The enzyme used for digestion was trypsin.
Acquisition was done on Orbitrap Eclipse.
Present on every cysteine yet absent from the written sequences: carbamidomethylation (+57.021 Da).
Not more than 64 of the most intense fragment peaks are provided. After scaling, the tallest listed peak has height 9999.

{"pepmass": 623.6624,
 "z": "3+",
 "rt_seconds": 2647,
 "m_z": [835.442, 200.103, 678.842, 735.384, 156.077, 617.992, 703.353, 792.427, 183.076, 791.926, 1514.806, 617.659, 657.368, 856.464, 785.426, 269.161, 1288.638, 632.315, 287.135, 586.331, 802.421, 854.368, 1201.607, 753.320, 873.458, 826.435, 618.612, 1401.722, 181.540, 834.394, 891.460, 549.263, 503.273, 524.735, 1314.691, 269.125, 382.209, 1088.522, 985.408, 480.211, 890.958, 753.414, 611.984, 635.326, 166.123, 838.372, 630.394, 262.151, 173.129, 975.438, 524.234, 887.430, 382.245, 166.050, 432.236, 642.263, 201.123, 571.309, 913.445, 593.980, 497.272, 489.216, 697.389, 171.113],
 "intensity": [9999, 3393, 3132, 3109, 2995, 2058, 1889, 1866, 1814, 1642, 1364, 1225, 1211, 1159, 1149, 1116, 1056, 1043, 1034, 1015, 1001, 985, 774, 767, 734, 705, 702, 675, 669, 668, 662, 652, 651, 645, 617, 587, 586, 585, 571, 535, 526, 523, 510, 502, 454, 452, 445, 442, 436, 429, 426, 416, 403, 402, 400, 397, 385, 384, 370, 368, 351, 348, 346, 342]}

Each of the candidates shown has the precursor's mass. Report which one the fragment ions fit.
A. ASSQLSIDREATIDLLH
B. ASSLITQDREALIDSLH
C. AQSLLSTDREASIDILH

AQSLLSTDREASIDILH (C).

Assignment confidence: confident
What each peak is:
- y1+ +H, 156.077
- y2+ +L, 269.161
- y3+ +I, 382.245
- y4+ +D, 497.272
- y6+ +SI, 697.389
- y11++, 635.326
- y12++ +S, 678.842
- y13++ +L, 735.384
- y14++ +L, 791.926
- y15++ +S, 835.442
- b2+ +AQ, 200.103
- b3+ +S, 287.135
- y15-H2O++, 826.435
- y16-NH3++, 890.958
- b2-NH3+, 183.076
- b3-H2O+, 269.125
- b4-H2O+, 382.209
- p-H2O+++, 617.659
- p-NH3+++, 617.992
- internal-SL-CO, 173.129
- internal-SL, 201.123
- y14++ 13C, 792.427
- y16-NH3++ 13C, 891.460